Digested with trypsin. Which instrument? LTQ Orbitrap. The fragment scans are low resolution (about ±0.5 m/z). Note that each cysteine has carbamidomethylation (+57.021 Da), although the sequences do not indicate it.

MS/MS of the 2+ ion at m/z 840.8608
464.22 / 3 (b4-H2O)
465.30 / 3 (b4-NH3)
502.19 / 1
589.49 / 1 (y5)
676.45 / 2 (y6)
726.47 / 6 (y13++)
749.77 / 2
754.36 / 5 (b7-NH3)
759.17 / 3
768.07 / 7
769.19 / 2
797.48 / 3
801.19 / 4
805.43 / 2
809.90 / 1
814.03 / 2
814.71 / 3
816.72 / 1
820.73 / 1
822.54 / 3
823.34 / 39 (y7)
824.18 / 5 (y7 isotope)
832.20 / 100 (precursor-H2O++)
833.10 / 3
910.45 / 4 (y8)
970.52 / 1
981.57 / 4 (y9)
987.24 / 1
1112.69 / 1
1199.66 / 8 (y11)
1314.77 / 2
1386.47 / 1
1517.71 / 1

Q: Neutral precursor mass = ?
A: The neutral mass is 1679.707 Da, from (m/z − 1.00728) × 2.

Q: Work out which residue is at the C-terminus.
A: Lysine (K).

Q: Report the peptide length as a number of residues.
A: The peptide is 15 residues long.

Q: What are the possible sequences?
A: QTHDSMASFSSSHMK
Chance of being right: 99%
Alternative assignments: none close

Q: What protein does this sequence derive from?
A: Cell division control protein 24 (CDC24, P11433), residues 712 to 726.

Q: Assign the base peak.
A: m/z 832.20 is identified as precursor-H2O++, representing the whole peptide after loss of water.

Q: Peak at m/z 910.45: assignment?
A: The annotation at m/z 910.45 is y8, which stands for the last 8 residues (SFSSSHMK), charge 1+.

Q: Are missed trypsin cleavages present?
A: Missed cleavages: none.